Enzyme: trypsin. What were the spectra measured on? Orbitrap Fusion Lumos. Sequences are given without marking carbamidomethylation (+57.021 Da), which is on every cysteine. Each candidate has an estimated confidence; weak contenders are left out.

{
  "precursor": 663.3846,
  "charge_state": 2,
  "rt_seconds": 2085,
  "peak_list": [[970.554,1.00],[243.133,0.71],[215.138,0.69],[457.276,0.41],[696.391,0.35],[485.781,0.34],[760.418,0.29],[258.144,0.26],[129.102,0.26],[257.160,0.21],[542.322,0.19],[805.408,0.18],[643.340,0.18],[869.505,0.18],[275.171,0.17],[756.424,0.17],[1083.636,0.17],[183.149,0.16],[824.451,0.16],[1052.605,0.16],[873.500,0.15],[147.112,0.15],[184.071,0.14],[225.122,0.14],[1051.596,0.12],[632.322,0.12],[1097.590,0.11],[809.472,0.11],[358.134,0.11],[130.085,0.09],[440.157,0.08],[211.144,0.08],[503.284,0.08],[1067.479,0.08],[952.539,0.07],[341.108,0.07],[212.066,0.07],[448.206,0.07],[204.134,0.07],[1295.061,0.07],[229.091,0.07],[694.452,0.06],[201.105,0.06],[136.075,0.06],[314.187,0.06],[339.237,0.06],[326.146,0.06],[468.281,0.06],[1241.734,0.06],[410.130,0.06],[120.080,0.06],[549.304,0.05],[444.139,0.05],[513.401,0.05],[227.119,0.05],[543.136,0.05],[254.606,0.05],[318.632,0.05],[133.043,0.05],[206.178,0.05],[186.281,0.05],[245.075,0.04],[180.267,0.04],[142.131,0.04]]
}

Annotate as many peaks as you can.
147.112 = y(1); 275.171 = y(2); 503.284 = y(4); 632.322 = y(5); 760.418 = y(6); 873.500 = y(7); 970.554 = y(8); 485.781 = y(8)^2+; 1083.636 = y(9); 542.322 = y(9)^2+; 243.133 = b(2); 694.452 = b(6); 1051.596 = b(9); 129.102 = y(1)-H2O; 130.085 = y(1)-NH3; 257.160 = y(2)-H2O; 258.144 = y(2)-NH3; 952.539 = y(8)-H2O; 225.122 = b(2)-H2O; 215.138 = a(2); 183.149 = int(LP-CO); 211.144 = int(LP); 339.237 = int(PIK); 468.281 = int(PIKE); 696.391 = int(PIKELD); 1052.605 = b(9) M+1

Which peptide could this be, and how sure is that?
EILPIKELDQK
Probability correct: 99%
Likely co-fragmented peptide: NNPMLIGEPGVGK, 2+, precursor 663.35. Ions: 204.134 = y(2); 229.091 = b(2); 326.146 = b(3); 457.276 = y(5); 643.340 = y(7); 756.424 = y(8); 869.505 = y(9)